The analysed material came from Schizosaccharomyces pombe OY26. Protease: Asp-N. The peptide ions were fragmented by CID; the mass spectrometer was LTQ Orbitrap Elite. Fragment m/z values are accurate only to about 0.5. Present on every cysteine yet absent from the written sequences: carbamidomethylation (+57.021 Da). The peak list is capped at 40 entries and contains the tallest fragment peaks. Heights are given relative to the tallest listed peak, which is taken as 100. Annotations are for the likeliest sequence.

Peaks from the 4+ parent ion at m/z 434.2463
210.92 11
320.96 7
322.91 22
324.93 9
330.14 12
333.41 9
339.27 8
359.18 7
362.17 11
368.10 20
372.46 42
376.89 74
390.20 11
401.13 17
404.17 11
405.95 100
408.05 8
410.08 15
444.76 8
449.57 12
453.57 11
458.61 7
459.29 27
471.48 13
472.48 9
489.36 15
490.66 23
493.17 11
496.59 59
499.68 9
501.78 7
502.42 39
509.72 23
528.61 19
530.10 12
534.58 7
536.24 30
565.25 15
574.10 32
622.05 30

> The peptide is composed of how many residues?
Number of residues: 14.

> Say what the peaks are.
y4: 489.36
y12(3+): 502.42
b8(2+): 509.72
b9(2+): 574.10
b12(3+): 496.59

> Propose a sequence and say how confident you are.
DDFRQAREKVLKTK - 99%